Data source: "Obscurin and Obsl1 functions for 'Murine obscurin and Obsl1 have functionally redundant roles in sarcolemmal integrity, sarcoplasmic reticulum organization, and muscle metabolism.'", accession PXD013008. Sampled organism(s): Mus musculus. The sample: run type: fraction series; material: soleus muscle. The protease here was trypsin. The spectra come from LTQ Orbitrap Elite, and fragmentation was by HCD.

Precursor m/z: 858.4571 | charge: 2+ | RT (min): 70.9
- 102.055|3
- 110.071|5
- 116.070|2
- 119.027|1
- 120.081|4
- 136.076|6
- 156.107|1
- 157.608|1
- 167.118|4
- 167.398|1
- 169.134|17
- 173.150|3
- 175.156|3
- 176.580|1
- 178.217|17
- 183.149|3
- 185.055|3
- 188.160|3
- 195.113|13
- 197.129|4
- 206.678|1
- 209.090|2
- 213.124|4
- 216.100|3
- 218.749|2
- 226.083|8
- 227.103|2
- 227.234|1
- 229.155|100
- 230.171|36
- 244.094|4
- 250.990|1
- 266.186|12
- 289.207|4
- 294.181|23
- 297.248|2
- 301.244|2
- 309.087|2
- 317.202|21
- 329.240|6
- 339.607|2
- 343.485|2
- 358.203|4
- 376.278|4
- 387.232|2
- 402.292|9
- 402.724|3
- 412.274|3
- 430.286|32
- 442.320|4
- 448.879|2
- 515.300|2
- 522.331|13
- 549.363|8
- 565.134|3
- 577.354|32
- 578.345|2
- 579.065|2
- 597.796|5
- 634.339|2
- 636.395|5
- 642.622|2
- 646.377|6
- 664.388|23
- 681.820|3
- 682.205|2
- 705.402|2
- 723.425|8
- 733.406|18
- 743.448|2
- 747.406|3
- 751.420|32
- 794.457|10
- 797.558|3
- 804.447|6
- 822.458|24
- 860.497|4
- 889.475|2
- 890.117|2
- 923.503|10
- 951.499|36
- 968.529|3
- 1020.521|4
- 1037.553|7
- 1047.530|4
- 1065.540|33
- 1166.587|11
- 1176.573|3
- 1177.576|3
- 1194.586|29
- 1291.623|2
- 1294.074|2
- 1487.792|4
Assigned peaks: imm. E at 102.055, imm. F at 120.081, internal PP-CO at 167.118, internal PV-CO at 169.134, internal PP at 195.113, internal PV at 197.129, internal EP-H2O at 209.090, internal EN-CO at 216.100, internal EN-H2O at 226.083, internal EP at 227.103, y2 at 229.155, tag ion at 230.171, internal EN at 244.094, a1 at 289.207, internal PPV at 294.181, b1 at 317.202, a2 at 402.292, b2-H2O at 412.274, b2 at 430.286, y5 at 522.331, a3 at 549.363, b3 at 577.354, a4 at 636.395, b4-H2O at 646.377, b4 at 664.388, a5 at 723.425, b5-H2O at 733.406, y7-H2O at 747.406, b5 at 751.420, a6 at 794.457, b6-H2O at 804.447, b6 at 822.458, a7 at 923.503, b7 at 951.499, a8 at 1037.553, b8-H2O at 1047.530, b8 at 1065.540, a9 at 1166.587, b9-H2O at 1176.573, b9-H2O 13C at 1177.576, b9 at 1194.586
Candidate sequences:
1. (+229.16)-SLFSSAENEPPVPL, probability 0.99
Modified residues: a TMT 6/10/11-plex tag on the N-terminus; Elemental formula: C75[13C]4H123N16[15N]O25; Calculated monoisotopic mass: 1714.8981 Da; Precursor mass error: +0.9 ppm; Share of listed intensity explained: 79%; Backbone bonds with an ion: 10 of 13; Organism: Mus musculus; Termini: one end was not made by the enzyme; Residues whose order the peaks leave open: P10-V12, P13-L14